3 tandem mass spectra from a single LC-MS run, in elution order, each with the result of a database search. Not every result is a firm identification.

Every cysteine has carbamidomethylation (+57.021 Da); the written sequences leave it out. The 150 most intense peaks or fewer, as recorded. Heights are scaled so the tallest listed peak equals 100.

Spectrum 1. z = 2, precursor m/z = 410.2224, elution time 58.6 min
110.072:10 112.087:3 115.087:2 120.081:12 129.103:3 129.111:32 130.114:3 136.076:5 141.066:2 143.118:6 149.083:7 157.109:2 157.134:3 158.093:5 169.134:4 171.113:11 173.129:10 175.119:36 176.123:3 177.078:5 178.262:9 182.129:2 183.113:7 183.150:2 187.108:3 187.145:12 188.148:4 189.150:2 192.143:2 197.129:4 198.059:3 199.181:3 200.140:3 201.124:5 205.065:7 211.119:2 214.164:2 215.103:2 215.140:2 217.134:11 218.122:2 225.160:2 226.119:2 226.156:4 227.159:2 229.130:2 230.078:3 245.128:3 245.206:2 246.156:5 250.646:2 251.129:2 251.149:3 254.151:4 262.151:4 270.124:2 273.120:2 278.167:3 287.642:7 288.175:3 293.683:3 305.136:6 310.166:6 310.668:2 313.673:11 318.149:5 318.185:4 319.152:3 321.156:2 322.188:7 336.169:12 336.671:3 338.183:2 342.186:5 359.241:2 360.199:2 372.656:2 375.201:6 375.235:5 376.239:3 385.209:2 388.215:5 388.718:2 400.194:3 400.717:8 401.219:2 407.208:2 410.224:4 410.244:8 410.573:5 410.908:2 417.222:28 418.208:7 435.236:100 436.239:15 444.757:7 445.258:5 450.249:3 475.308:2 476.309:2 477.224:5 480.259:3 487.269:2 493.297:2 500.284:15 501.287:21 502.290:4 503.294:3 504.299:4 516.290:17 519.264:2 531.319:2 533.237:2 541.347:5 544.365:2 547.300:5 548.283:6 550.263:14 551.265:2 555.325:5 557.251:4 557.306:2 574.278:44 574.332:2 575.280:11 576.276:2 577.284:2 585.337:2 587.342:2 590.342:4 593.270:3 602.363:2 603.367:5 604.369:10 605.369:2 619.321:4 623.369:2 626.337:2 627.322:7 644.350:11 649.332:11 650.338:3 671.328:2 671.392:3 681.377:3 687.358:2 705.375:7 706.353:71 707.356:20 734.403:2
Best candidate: IGVDPYR
Reliability: fairly high
Explained intensity: 33%
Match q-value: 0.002
Observed mass: 818.430 Da
Assignments: 112.087: immonium R-NH3; 136.076: immonium Y; 143.118: a2; 157.109: y1-H2O; 158.093: y1-NH3; 171.113: b2; 175.119: y1; 176.123: y1 isotope; 321.156: y2-NH3; 338.183: y2; 385.209: b4; 410.224: parent^2+; 418.208: y3-NH3; 435.236: y3; 436.239: y3 isotope; 533.237: y4-NH3; 550.263: y4; 551.265: y4 isotope; 649.332: y5; 650.338: y5 isotope; 706.353: y6; 707.356: y6 isotope

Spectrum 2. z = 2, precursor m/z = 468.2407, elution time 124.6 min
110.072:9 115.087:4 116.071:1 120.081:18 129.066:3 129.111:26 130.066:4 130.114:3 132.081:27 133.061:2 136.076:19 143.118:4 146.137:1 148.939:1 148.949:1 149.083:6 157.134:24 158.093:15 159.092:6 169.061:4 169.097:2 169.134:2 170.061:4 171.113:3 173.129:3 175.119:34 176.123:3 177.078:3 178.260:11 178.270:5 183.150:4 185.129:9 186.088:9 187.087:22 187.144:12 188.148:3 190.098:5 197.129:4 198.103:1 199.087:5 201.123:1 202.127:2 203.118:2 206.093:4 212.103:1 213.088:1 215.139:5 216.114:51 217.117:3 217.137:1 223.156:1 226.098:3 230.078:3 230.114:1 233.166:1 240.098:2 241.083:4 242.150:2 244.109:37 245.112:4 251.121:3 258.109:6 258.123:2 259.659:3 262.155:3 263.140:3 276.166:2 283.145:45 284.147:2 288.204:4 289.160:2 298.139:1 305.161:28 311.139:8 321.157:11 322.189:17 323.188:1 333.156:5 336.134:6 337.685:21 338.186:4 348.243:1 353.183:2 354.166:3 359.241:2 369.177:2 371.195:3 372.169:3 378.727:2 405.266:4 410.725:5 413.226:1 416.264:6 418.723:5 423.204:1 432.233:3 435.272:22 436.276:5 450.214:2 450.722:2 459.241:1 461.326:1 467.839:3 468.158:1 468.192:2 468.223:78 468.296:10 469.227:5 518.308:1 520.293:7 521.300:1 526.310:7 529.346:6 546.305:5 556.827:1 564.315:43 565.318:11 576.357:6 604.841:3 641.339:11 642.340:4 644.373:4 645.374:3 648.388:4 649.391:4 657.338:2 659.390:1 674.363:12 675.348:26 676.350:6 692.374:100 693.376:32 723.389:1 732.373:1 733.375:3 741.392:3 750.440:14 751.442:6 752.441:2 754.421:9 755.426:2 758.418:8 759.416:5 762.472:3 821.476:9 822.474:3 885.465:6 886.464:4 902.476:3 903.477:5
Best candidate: GWQELFR
Reliability: fairly high
Explained intensity: 44%
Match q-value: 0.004
Observed mass: 934.467 Da
Assignments: 120.081: immonium F; 158.093: y1-NH3; 159.092: immonium W; 175.119: y1; 176.123: y1 isotope; 216.114: a2; 217.117: a2 isotope; 226.098: b2-H2O; 230.114: internal-QE-CO; 240.098: internal-QE-H2O; 244.109: b2; 245.112: b2 isotope; 258.109: internal-QE; 305.161: y2-NH3; 322.189: y2; 323.188: y2 isotope; 337.685: y5-H2O^2+; 338.186: y5-H2O^2+ isotope; 353.183: internal-QEL-H2O; 371.195: internal-QEL; 372.169: b3; 435.272: y3; 436.276: y3 isotope; 459.241: parent-H2O^2+; 546.305: y4-H2O; 564.315: y4; 565.318: y4 isotope; 674.363: y5-H2O; 675.348: y5-NH3; 676.350: y5-NH3 isotope; 692.374: y5; 693.376: y5 isotope

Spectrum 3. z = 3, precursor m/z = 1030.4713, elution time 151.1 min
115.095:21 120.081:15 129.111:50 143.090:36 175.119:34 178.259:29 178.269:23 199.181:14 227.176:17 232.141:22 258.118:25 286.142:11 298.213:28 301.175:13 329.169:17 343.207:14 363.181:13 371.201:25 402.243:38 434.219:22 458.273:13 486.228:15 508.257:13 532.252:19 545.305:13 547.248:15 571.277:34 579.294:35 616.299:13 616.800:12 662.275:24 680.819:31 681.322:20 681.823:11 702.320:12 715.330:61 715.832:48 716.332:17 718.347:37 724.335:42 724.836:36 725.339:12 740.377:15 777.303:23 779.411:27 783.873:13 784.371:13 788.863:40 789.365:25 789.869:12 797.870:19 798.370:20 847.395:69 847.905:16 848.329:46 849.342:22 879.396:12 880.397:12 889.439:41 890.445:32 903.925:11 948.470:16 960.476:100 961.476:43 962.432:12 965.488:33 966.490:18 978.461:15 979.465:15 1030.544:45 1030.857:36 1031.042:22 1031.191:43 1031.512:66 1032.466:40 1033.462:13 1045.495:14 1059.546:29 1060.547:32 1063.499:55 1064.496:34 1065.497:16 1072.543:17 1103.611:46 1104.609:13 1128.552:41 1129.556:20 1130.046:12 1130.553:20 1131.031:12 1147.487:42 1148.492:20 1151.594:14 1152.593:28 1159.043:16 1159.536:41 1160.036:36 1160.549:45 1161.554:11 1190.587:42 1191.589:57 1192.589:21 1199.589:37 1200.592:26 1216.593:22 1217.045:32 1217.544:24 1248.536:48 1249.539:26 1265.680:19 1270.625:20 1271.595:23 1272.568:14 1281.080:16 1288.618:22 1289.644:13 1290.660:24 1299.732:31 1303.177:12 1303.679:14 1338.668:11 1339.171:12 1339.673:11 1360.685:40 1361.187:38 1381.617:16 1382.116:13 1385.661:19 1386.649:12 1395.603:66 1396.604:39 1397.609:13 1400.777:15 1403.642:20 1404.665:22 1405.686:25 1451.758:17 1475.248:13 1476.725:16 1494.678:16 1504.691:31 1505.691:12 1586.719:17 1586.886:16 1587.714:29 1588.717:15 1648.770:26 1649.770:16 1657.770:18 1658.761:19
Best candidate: unassigned
Observed mass: 3088.392 Da
Seems to contain ions of: LIALGDADVMVAGGTESPVSR (2+, m/z 1029.53): 175.119: y1; 227.176: b2; 298.213: b3; 458.273: y4; 545.305: y5; 889.439: y9; 960.476: y10; 1059.546: y11; 1190.587: y12; 1289.644: y13

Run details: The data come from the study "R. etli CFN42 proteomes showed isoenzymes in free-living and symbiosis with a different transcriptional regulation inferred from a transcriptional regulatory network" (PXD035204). The sample was obtained from Rhizobium etli CFN 42. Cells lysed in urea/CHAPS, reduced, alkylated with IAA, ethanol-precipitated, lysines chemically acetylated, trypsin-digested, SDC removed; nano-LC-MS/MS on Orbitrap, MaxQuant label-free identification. Sample details: strain: CFN42; material: free-living cells; setting: free-living culture; time: 6 h growth; medium: minimal medium with ammonium chloride and succinate. Protease used: trypsin. Tandem mass spectra were obtained on LTQ by means of HCD fragmentation.